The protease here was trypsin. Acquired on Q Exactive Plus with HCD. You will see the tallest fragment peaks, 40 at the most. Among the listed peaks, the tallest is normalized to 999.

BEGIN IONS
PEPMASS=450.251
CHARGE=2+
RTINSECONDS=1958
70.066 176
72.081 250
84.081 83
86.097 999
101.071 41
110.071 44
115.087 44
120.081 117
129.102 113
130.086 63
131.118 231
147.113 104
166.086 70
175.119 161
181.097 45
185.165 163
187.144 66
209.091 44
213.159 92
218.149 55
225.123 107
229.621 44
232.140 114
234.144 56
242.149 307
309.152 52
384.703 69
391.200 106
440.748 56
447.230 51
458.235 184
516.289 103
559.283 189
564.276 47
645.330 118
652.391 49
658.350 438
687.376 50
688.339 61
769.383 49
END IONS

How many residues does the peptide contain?
Residue count: 8.

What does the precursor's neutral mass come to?
Taking the proton mass 1.00728 off the m/z and then multiplying by 2 gives 898.487 Da.

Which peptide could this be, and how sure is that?
LQVTPEGR (99%)

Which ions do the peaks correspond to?
ion	m/z
y1	175.119
y2	232.140
y4	458.235
y4^2	229.621
y5	559.283
y6	658.350
b2	242.149
y7-NH3	769.383
y7-H2O^2	384.703
b2-NH3	225.123
imm P	70.066
imm V	72.081
imm L/I	86.097
imm Q	101.071

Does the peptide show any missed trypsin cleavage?
Missed sites: 0.

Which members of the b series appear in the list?
b2.